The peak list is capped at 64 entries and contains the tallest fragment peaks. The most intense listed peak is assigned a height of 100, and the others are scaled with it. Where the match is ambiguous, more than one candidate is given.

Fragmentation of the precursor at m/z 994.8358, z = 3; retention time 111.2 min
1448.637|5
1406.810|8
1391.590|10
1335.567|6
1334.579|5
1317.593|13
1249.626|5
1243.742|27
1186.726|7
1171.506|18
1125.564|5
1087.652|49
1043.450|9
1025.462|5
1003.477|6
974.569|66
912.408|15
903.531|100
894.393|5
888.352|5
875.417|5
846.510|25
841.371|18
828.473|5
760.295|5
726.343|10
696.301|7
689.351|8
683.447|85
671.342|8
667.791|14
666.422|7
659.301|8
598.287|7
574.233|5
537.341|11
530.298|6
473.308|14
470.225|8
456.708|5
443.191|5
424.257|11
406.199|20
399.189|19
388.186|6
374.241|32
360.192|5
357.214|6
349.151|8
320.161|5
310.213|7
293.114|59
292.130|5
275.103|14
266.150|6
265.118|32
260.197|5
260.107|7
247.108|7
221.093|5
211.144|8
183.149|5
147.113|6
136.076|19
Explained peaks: 147.113 y1, 260.197 y2, 374.241 y3, 473.308 y4, 683.447 y6, 846.510 y7, 903.531 y8, 974.569 y9, 1087.652 y10, 1186.726 y11, 1243.742 y12, 1406.810 y13, 293.114 b2, 406.199 b3, 689.351 b6, 875.417 b8, 1003.477 b10, 1317.593 b13, 1448.637 b14, 357.214 y3-NH3, 666.422 y6-NH3, 275.103 b2-H2O, 388.186 b3-H2O, 671.342 b6-H2O, 265.118 a2, 183.149 int(IP-CO), 211.144 int(IP), 221.093 int(YG), 260.107 int(MQ), 292.130 int(QY), 310.213 int(PLV), 320.161 int(YGV), 349.151 int(QYG), 399.189 int(PSVD), 424.257 int(PLVN), 470.225 int(PSVDA), 537.341 int(PLVNL), 136.076 imm(Y)
Top hit: EYIPSVDAGAQDAMQYGVLAGYPLVNLK, high
Modifications: none; Chemical formula: C135H208N32O42S; Monoisotopic mass: 2981.4845 Da; Mass error: +0.4 ppm; Bond coverage: 19 of 27; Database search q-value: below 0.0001; Precursor neutral mass: 2981.486 Da; Residues whose order the peaks leave open: E1-Y2, P4-V6, D7-A8, G9-A10, Q11-A13, P23-L24

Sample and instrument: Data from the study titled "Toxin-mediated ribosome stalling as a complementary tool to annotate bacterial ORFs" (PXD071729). The sample derives from Mycobacterium tuberculosis H37Rv. Protein cleavage by trypsin. What were the spectra measured on? Orbitrap Eclipse.